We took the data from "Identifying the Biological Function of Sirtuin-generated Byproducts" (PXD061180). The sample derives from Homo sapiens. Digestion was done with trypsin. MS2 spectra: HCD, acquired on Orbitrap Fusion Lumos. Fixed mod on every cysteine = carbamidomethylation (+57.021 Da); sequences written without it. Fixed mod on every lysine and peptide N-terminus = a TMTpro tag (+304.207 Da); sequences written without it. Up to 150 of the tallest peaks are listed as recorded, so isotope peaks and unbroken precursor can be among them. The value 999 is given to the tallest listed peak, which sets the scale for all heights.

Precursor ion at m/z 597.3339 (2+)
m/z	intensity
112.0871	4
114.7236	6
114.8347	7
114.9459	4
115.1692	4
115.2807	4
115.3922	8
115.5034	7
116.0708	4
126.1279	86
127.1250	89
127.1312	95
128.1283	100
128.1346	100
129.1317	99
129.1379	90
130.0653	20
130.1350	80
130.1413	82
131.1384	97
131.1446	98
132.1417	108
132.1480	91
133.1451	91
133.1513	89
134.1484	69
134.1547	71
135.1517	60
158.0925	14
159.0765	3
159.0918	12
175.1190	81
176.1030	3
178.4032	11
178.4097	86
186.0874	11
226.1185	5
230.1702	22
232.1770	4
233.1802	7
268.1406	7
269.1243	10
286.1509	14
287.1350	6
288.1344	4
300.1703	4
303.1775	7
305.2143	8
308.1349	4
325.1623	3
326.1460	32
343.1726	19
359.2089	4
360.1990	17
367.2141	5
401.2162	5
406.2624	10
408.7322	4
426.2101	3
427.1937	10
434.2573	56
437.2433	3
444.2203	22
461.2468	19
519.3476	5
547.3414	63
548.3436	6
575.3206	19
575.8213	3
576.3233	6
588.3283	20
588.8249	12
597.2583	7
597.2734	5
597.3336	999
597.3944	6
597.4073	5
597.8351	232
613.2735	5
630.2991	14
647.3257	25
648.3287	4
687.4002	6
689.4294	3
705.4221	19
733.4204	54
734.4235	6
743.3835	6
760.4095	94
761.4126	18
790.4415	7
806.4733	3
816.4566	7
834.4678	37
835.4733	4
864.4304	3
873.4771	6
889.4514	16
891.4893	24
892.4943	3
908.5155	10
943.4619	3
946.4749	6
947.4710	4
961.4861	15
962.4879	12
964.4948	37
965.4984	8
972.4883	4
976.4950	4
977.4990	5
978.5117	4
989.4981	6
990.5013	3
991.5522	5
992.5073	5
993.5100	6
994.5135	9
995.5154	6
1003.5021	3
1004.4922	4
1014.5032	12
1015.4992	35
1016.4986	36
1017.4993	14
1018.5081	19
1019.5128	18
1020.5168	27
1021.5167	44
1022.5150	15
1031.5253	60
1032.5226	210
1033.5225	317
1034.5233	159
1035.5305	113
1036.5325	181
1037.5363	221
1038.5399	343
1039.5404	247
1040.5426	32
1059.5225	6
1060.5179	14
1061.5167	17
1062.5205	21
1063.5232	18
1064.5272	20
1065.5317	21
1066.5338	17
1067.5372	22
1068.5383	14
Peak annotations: [(175.12, "y1"), (303.18, "y2"), (360.20, "y3"), (461.25, "y4"), (647.33, "y5"), (760.41, "y6"), (434.26, "b1"), (547.34, "b2"), (733.42, "b3"), (834.47, "b4"), (891.49, "b5"), (158.09, "y1-17"), (286.15, "y2-17"), (343.17, "y3-17"), (444.22, "y4-17"), (630.30, "y5-17"), (743.38, "y6-17"), (816.46, "b4-18"), (873.48, "b5-18"), (406.26, "a1"), (519.35, "a2"), (705.42, "a3"), (806.47, "a4"), (588.33, "precursor-18(2+)"), (597.33, "precursor(2+)"), (269.12, "int. TGQ-18"), (287.14, "int. TGQ"), (401.22, "int. LWT"), (112.09, "R-17 immonium"), (159.09, "W immonium"), (305.21, "tag ion"), (126.13, "reporter ion"), (127.13, "reporter ion"), (127.13, "reporter ion"), (128.13, "reporter ion"), (128.13, "reporter ion"), (129.13, "reporter ion"), (129.14, "reporter ion"), (130.14, "reporter ion"), (130.14, "reporter ion"), (131.14, "reporter ion"), (131.14, "reporter ion"), (132.14, "reporter ion"), (132.15, "reporter ion"), (133.15, "reporter ion"), (133.15, "reporter ion"), (134.15, "reporter ion"), (134.15, "reporter ion"), (135.15, "reporter ion"), (548.34, "b2 isotope"), (588.82, "precursor-18(2+) isotope"), (597.84, "precursor(2+) isotope"), (648.33, "y5 isotope"), (734.42, "b3 isotope"), (761.41, "y6 isotope"), (835.47, "b4 isotope"), (892.49, "b5 isotope")]
What it could be:
#1 ELWTGQR	0.99
Molecular formula: C47[13C]7H85N13[15N]2O15
Theoretical neutral mass: 1192.6525 Da
Intensity explained: 56%
Bonds covered: 6 of 6
From protein: Armadillo repeat-containing protein 6 (ARMC6, Q6NXE6)
Neutral mass: 1192.653 Da